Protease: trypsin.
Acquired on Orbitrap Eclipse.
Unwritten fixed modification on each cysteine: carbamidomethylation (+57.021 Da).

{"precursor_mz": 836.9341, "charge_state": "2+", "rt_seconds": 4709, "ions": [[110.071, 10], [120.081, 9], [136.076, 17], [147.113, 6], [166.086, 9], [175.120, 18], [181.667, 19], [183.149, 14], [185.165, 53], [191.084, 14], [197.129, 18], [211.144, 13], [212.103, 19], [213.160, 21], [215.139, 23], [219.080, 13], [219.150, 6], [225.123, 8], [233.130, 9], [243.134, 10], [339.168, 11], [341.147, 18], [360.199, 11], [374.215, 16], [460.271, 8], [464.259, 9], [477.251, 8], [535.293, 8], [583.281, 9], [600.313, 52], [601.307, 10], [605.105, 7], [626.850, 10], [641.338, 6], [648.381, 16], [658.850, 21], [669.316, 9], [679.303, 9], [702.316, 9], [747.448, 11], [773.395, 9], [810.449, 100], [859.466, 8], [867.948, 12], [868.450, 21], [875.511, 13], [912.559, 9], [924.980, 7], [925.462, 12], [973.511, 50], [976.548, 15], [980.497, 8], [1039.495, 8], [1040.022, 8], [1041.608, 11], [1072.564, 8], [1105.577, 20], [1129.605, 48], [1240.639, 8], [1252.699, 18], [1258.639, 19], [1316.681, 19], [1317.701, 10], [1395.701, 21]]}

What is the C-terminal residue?
K, that is, lysine.

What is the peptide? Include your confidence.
{"ELNPNETQVLAM[Oxidation]AVK": "99%"}

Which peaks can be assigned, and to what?
147.11  y1
464.26  y4
535.29  y5
648.38  y6
747.45  y7
875.51  y8
976.55  y9
1105.58  y10
1316.68  y12
658.85  y12 2+
243.13  b2
912.56  y9-CH4SO
601.31  y11-H2O 2+
1252.70  y12-CH4SO
626.85  y12-CH4SO 2+
225.12  b2-H2O
339.17  b3-H2O
679.30  b6-H2O
215.14  a2
341.15  PNE internal

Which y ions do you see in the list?
y1, y4, y5, y6, y7, y8, y9, y10 and y12.

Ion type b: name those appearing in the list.
b2.

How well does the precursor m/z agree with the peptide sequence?
Theory gives m/z 836.9324; the error is then +2.1 ppm.

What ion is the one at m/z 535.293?
m/z 535.293, ion y5, the last 5 residues (AMAVK), charge 1+.